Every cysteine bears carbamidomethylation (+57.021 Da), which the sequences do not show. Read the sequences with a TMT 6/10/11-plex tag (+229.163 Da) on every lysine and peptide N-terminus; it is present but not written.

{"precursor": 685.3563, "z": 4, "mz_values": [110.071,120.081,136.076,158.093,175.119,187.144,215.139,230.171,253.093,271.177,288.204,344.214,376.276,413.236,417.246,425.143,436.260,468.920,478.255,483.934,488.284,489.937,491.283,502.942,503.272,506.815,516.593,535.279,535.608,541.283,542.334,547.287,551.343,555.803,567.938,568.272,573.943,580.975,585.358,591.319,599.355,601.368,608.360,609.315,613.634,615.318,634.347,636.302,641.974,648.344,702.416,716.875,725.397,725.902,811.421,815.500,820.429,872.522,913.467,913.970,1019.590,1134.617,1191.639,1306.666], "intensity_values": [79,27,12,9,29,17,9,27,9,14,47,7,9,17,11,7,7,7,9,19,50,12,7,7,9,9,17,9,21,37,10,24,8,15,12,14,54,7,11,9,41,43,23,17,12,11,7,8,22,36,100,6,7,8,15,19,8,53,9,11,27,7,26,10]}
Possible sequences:
1. NS(ph)LKEANHDGDFGITLAELR (almost certain, 99%)
Intensity explained: 77% | Source protein: Plasma membrane calcium-transporting ATPase 1 (Atp2b1, P11505) | Position in protein: 16-35 | Protein's organism: Rattus norvegicus | Residues whose order the peaks leave open: S2-K4
Interpreted peaks: [(110.071, "Imm-H"), (120.081, "Imm-F"), (158.093, "y1-17"), (175.119, "y1"), (187.144, "int(IT-28)"), (215.139, "int(IT)"), (230.171, "tag ion"), (253.093, "int(HD)"), (271.177, "y2-17"), (288.204, "y2"), (344.214, "b1"), (413.236, "b2-98"), (417.246, "y3"), (425.143, "int(HDGD)"), (478.255, "b8^3+"), (488.284, "y4"), (491.283, "b4^2+"), (506.815, "b5-98^2+"), (516.593, "b9^3+"), (542.334, "b6-98^2+"), (547.287, "b5-17^2+"), (555.803, "b5^2+"), (573.943, "b11^3+"), (591.319, "b6^2+"), (599.355, "b7-98^2+"), (601.368, "y5"), (641.974, "b13^3+"), (648.344, "b7^2+"), (702.416, "y6"), (716.875, "b8^2+"), (725.397, "b9-98^2+"), (725.902, "b9-98^2+ iso1"), (811.421, "b11-98^2+"), (815.500, "y7"), (872.522, "y8"), (913.467, "b13-98^2+"), (913.970, "b13-98^2+ iso1"), (1019.590, "y9"), (1134.617, "y10"), (1191.639, "y11"), (1306.666, "y12")]

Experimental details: Organism: Rattus norvegicus. Conditions of this sample: strain: INS-1E; material: cell lysate; medium: Krebs-Ringer bicarbonate HEPES buffer; extract: TiO2 phosphopeptide-enriched; multiplexed conditions: high glucose 16.7 mM and low glucose 2.5 mM at 5, 30 and 60 min. The peptides result from digestion with trypsin. The spectra were recorded on LTQ Orbitrap Elite.